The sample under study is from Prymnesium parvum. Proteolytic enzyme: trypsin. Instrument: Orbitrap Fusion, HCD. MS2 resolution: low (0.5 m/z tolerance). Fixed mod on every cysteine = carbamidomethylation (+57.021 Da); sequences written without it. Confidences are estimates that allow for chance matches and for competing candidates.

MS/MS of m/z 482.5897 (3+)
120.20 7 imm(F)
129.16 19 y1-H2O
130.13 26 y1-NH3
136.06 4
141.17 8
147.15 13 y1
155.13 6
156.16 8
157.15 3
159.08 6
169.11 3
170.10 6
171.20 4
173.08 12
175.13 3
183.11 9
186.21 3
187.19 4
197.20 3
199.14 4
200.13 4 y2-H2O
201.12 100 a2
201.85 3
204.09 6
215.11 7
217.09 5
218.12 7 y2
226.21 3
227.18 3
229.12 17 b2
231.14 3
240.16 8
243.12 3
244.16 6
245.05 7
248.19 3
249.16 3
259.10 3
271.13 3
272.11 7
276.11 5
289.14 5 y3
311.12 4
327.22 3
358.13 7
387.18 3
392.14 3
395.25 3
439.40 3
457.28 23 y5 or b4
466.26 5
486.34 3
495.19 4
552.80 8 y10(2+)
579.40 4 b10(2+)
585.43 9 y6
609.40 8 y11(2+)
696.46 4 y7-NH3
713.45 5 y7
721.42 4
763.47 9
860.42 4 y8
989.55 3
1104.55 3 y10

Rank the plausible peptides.
* DIIDEFQKPAAAK: 0.99

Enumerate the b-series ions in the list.
b2 and b10.

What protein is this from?
60S acidic ribosomal protein P0 (AB1Y20_015062, A0AB34JZA0), residues 99 to 111.

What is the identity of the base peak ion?
At m/z 201.12: a2, corresponding to the first 2 residues (DI), charge 1+, minus CO.